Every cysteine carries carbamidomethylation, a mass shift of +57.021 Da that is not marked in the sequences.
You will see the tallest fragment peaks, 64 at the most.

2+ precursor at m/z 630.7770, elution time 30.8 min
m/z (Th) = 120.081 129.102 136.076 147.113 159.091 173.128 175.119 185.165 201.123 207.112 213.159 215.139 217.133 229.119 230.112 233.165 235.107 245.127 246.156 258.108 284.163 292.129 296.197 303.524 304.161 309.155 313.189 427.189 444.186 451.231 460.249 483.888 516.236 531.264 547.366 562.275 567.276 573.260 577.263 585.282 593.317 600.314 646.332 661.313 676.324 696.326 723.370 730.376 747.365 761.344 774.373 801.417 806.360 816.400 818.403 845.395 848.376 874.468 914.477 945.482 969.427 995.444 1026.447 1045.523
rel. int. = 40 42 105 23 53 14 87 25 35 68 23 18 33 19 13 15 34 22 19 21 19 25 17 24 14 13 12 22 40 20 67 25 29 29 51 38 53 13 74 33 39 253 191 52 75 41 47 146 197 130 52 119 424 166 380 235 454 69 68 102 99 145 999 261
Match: AYGYCWGVER, 99%
Mods: only the fixed ones | Molecular formula: C57H77N15O16S | Error: +0.1 ppm | Backbone bonds with an ion: 7 of 9 | Protein match: 4-hydroxy-3-methylbut-2-enyl diphosphate reductase (CHLRE_08g372950v5, A8JEV9) | Location: 106-115 | Protein's organism: Chlamydomonas reinhardtii | Observed mass: 1259.539 Da | Order taken from the database: A1-Y2, G7-V8
Peak assignments: 136.076 Y immonium, 159.091 W immonium, 175.119 y1, 207.112 a2, 235.107 b2, 292.129 b3, 304.161 y2, 460.249 y4, 646.332 y5, 806.360 y6, 969.427 y7, 1026.447 y8

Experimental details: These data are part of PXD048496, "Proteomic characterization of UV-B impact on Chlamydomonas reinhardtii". Origin (species): Chlamydomonas reinhardtii. Conditions of this sample: material: cells, membrane-enriched pellet; treatment: control (UV-B blocked); time: 16 h; medium: High Salt Medium. The proteins were cleaved with trypsin. Acquisition instrument: Q Exactive HF.